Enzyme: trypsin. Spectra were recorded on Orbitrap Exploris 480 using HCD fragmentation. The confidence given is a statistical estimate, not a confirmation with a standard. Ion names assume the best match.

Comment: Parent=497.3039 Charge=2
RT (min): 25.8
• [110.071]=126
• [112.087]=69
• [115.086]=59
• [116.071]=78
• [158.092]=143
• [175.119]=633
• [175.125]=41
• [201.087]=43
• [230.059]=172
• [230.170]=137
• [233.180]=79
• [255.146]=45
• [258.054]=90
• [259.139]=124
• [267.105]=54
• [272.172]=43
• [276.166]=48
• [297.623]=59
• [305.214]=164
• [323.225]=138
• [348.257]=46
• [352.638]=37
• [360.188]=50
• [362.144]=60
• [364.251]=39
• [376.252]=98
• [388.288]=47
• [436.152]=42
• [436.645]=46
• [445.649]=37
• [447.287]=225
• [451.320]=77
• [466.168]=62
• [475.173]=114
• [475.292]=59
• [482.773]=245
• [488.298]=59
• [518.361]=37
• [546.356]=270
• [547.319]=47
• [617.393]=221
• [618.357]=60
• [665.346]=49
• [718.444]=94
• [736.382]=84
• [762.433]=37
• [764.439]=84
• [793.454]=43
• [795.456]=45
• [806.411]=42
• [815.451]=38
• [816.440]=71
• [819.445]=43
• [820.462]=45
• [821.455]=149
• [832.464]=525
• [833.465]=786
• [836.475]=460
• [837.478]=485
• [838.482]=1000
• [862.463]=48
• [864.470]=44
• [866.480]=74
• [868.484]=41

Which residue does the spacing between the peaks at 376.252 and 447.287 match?
Delta = 71.035; match: alanine (A) (residue mass 71.037).

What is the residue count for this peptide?
The peptide has 7 residues.

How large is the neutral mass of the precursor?
992.593 Da, from (m/z − 1.00728) × 2.

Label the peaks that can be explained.
ion	m/z
immonium R-NH3	112.087
y1-NH3	158.092
y1	175.119
y2-NH3	259.139
y2	276.166
intact tag	305.214
a1	348.257
y3-NH3	360.188
b1	376.252
b2	447.287
precursor-H2O 2+	488.298
a3	518.361
b3	546.356
y5	547.319
b4	617.393
y6	618.357
b5	718.444

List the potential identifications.
(tmtpro)-AAVATTR
Estimated confidence: strong
Also possible: -